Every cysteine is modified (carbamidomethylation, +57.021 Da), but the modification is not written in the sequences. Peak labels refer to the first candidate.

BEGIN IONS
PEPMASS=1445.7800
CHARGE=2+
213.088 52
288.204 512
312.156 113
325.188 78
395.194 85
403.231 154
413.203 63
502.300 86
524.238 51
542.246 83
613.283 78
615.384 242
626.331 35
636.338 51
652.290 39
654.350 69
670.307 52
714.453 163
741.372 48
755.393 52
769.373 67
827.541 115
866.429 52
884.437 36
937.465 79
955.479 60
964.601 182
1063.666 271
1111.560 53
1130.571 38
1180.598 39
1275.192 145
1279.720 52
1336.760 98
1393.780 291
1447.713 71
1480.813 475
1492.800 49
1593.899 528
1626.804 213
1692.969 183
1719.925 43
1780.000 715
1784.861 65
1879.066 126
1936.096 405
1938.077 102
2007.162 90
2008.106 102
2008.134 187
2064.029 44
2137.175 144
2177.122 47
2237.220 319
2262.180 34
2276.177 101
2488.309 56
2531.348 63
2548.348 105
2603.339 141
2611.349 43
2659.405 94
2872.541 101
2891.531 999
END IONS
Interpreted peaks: 288.204 (y2+ +LR), 403.231 (y3+ +D), 502.300 (y4+ +V), 615.384 (y5+ +L), 714.453 (y6+ +V), 827.541 (y7+ +L), 964.601 (y8+ +H), 1063.666 (y9+ +V), 1336.760 (y12+ +GTD), 1393.780 (y13+ +G), 1480.813 (y14+ +S), 1593.899 (y15+ +L), 1692.969 (y16+ +V), 1780.000 (y17+ +S), 1879.066 (y18+ +V), 1936.096 (y19+ +G), 2237.220 (y22+ +TEA), 2548.348 (y25+ +PDV), 654.350 (b6+), 755.393 (b7+ +T), 884.437 (b8+ +E), 955.479 (b9+ +A), 1111.560 (b11+ +GV), 2064.029 (b21+), 2177.122 (b22+ +L), 2276.177 (b23+ +V), 2488.309 (b25+ +LV), 2603.339 (b26+ +D), 2531.348 (y25-NH3+), 2659.405 (y26-NH3+), 325.188 (b3-H2O+), 636.338 (b6-H2O+), 866.429 (b8-H2O+), 937.465 (b9-H2O+), 1180.598 (b12-H2O+), 213.088 (PD internal), 312.156 (PDV internal), 413.203 (PDVT internal), 542.246 (PDVTE internal), 613.283 (PDVTEA internal)
Shortlist:
#1 LTQPDVTEAGVSVLSGGTDVHLVLVDLR	99%
PTMs: none
Theoretical neutral mass: 2889.5448 Da
Precursor error: +0.2 ppm
Matched intensity: 69%
Protein: Serine hydroxymethyltransferase (glyA1, A0ABY3YXY0)
Order not fixed by the main ion series: L1-Q3, P4-V6, G17-D19, L27-R28

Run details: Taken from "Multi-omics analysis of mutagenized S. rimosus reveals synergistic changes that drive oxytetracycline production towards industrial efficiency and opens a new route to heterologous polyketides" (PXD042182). The sample was sourced from Streptomyces rimosus subsp. rimosus. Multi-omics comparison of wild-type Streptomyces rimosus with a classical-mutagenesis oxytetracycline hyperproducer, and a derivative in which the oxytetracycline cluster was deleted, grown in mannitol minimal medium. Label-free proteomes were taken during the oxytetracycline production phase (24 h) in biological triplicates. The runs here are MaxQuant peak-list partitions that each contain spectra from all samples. Recorded for this sample: material: cells. For digestion, trypsin was used. Acquisition instrument: Q Exactive HF. Peaks come from MaxQuant's processed lists, in which most multiply charged fragments are given as 1+.